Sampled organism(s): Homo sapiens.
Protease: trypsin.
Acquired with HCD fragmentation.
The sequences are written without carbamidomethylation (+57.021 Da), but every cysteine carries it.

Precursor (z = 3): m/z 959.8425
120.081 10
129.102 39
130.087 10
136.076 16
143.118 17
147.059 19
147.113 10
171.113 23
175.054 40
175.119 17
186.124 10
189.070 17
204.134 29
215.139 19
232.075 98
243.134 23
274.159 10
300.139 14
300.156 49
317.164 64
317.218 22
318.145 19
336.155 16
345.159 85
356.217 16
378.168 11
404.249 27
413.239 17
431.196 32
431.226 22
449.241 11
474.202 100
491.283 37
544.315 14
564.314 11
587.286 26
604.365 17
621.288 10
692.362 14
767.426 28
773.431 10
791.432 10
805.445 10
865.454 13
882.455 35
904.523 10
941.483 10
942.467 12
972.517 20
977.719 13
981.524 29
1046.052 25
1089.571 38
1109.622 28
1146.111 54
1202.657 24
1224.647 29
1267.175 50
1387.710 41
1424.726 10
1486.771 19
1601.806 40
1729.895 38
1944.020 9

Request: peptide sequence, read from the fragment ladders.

Charge 3+ and m/z 959.8425 put the neutral mass of the precursor at 2876.506 Da.

y series from the C-terminal end, starting value H2O + H+ (19.018):
y1 147.113: +128.095 = K
y2 204.134: +57.021 = G
y3 317.218: +113.084 = L/I
y4 404.249: +87.031 = S
y5 491.283: +87.034 = S
y6 604.365: +113.082 = L/I
y7 767.426: +163.061 = Y
y8 882.455: +115.029 = D
y9 981.524: +99.069 = V
y10 1109.622: +128.098 = K
y11 1224.647: +115.025 = D
y12 1387.710: +163.063 = Y
y13 1486.771: +99.061 = V
y14 1601.806: +115.035 = D
y15 1729.895: +128.089 = K
y17 1944.020: +214.125 = perhaps L/I + T (order unknown)
Last y ion to MH+: 933.49 = residues left unassigned

Series: b; read from: N-terminus; start: a proton (1.007):
b? 175.054: +174.047 = tentatively S + S
b? 232.075: +57.021 = G
b? 345.159: +113.084 = L/I
b? 474.202: +129.043 = E
b? 587.286: +113.084 = L/I

Between the cleavages of b 587.286 and y 1944.020, by the precursor mass: 347.21 = residues left unassigned

Putting the steps together: [gap 174.047]GLEL[gap 347.21][gap 214.125]KDVYDKVDYLSSLGK. This is not a full sequence. Any L could be I.

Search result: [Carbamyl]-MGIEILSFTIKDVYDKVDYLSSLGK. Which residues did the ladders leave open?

Gap 174.047 -> [Carbamyl]-M (174.046)
Gap 347.21 -> LSF (347.185)
Gap 214.125 -> TI (214.132)
Whole peptide: calculated 2876.488 Da, measured 2876.506.

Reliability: very high, 99%
Assignments: 120.081 (Imm-F); 129.102 (y1-H2O+); 130.087 (y1-NH3+); 136.076 (Imm-Y); 143.118 (internal-GI-CO); 147.059 (a1+); 147.113 (y1+); 171.113 (internal-GI); 175.054 (b1+); 186.124 (y2-H2O+); 204.134 (y2+); 215.139 (internal-TI); 232.075 (b2+); 243.134 (internal-IE); 300.156 (internal-GIE); 317.164 (a3+); 317.218 (y3+); 318.145 (internal-SFT-H2O); 336.155 (internal-SFT); 345.159 (b3+); 356.217 (internal-IEI); 378.168 (internal-DVY); 404.249 (y4+); 413.239 (internal-GIEI); 449.241 (internal-LSFT); 474.202 (b4+); 491.283 (y5+); 587.286 (b5+); 604.365 (y6+); 767.426 (y7+); 865.454 (y15++); 882.455 (y8+); 972.517 (y17++); 981.524 (y9+); 1046.052 (y18++); 1089.571 (y19++); 1109.622 (y10+); 1146.111 (y20++); 1202.657 (y21++); 1224.647 (y11+); 1267.175 (y22++); 1387.710 (y12+); 1486.771 (y13+); 1601.806 (y14+); 1729.895 (y15+); 1944.020 (y17+)